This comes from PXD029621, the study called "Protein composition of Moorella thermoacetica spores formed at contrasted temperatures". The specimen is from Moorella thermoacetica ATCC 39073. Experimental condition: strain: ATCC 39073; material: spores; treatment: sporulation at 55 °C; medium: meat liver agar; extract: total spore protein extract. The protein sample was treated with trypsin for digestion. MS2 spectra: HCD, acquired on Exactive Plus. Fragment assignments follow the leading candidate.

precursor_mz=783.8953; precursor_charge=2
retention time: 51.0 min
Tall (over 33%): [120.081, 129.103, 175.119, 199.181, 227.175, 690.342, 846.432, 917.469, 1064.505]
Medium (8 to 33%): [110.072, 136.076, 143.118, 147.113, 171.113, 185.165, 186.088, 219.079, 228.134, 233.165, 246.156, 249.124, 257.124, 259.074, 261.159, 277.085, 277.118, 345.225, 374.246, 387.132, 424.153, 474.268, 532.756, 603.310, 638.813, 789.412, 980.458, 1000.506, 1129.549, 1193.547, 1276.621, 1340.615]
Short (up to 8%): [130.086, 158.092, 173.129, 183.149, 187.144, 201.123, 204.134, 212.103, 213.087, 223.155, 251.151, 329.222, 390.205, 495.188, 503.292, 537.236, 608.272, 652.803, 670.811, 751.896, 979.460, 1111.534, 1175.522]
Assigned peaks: 846.432: y8, 690.342: y6, 917.469: y9, 227.175: b2, 199.181: a2, 120.081: imm(F), 175.119: y1, 1064.505: y10, 1000.506: y10-CH4SO, 1340.615: y12, 1276.621: y12-CH4SO, 1129.549: y11-CH4SO, 1193.547: y11, 789.412: y7, 277.118: internal-FE, 424.153: internal-FEM(ox), 143.118: internal-VA-CO, 246.156: y2, 345.225: y3, 249.124: internal-FE-CO, 603.310: y5, 474.268: y4, 228.134: internal-AGV, 638.813: y12-CH4SO^2, 374.246: b3, 171.113: internal-VA, 277.085: internal-EM(ox), 259.074: internal-EM(ox)-H2O, 233.165: internal-LF-CO, 261.159: internal-LF, 219.079: internal-M(ox)A, 532.756: y10^2, 158.092: y1-NH3, 503.292: b4, 390.205: internal-LFE, 751.896: parent-CH4SO^2, 537.236: internal-LFEM(ox), 495.188: internal-FEM(ox)A, 670.811: y12^2
Best match: ILFEM(ox)AGVSEEVAR
P(correct): 0.99
Alternatives: none
Formula: C68H111N17O23S
Theoretical neutral mass: 1565.7759 Da
Residues the ladder does not order: none